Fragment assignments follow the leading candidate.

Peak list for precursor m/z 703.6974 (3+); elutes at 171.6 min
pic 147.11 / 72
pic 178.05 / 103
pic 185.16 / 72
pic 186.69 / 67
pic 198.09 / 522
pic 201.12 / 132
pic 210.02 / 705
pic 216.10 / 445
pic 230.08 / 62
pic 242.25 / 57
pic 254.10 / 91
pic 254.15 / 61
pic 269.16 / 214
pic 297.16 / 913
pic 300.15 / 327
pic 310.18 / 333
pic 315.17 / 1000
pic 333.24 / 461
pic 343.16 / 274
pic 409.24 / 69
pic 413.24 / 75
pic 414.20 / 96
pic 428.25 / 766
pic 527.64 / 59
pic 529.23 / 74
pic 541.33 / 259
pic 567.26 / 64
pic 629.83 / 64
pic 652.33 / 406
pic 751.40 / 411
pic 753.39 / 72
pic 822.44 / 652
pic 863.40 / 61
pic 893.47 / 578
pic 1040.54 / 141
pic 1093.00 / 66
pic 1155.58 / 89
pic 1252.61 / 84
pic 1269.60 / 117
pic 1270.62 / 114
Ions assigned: 147.11 -> y1 +K | 310.18 -> y2 +Y | 409.24 -> y3 +V | 652.33 -> y5 +NE | 751.40 -> y6 +V | 822.44 -> y7 +A | 893.47 -> y8 +A | 1040.54 -> y9 +F | 1155.58 -> y10 +D | 1269.60 -> y11 +N | 216.10 -> b2 +[+43.0058]-AT | 315.17 -> b3 +V | 428.25 -> b4 +L | 541.33 -> b5 +L | 198.09 -> b2-H2O | 297.16 -> b3-H2O | 1270.62 -> b12-NH3 | 201.12 -> internal TV | 230.08 -> internal ND | 300.15 -> internal LAD | 343.16 -> internal DIN | 413.24 -> internal LLAD | 414.20 -> internal ADIN
Proposed peptide: [+43.0058]-ATVLLADINDFAAVNEVYK - 90%
PTMs: carbamylation on the N-terminus; Precursor mass error: -4.1 ppm; Intensity explained: 77%; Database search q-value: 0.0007; Protein: 2-iminobutanoate/2-iminopropanoate deaminase (NEMVEDRAFT_v1g242360, A7S2C7); Residues: 79-97; Stretches of unproven order: A1-T2, A6-I8, N15-E16

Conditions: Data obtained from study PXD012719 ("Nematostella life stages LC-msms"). Sample from Nematostella vectensis. Peptides were generated by digestion with trypsin. Acquisition: HCD on Q Exactive.